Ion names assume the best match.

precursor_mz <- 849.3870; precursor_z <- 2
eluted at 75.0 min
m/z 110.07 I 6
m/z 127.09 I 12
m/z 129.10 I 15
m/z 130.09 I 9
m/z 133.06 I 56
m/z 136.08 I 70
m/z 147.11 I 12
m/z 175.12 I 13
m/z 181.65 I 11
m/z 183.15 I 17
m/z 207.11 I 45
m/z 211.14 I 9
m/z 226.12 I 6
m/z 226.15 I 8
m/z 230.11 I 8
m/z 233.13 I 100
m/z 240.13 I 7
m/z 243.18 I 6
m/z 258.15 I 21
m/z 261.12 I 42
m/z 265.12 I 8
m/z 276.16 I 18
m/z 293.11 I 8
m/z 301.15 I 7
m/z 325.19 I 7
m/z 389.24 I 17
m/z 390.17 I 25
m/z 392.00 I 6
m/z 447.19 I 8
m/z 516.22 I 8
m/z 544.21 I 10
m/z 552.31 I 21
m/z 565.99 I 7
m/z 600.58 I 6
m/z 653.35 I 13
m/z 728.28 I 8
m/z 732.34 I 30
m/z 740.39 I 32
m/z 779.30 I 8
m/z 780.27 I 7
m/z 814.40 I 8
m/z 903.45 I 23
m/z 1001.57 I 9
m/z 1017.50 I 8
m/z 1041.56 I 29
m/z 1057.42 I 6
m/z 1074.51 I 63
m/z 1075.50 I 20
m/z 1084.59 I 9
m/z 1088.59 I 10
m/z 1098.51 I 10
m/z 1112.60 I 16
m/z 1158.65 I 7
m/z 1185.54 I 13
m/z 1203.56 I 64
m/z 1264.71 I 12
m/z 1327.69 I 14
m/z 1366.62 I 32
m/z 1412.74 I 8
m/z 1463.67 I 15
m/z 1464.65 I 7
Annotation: y1 +K at 147.11; y2 +E at 276.16; y3 +L at 389.24; y4 +Y at 552.31; y5 +T at 653.35; y6 +S at 740.39; y7 +Y at 903.45; y8 +N at 1017.50; y9 +G at 1074.51; y10 +E at 1203.56; y11 +Y at 1366.62; y12 +P at 1463.67; y12^2 at 732.34; y1-18 at 129.10; y1-17 at 130.09; y2-18 at 258.15; y10-18 at 1185.54; a2 at 207.11; YP-28 internal at 233.13; YP internal at 261.12; TY internal at 265.12; YE internal at 293.11; PYE internal at 390.17; PYEG internal at 447.19; immonium Y at 136.08
Best hit: AYPYEGNYSTYLEK - confident
Theoretical neutral mass: 1696.7621 Da
Matched intensity: 64%
Bonds covered: 12 of 13
Protein: Energy-dependent translational throttle protein EttA (ettA, P9WQK3)
Position in protein: 234-247
Protein's organism: Mycobacterium tuberculosis
Observed mass: 1696.759 Da
Stretches of unproven order: A1-Y2

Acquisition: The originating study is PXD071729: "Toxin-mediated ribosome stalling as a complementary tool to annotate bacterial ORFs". Source organism: Mycobacterium tuberculosis H37Rv. Proteolysis was carried out with trypsin. The experiment used Orbitrap Eclipse as its mass spectrometer.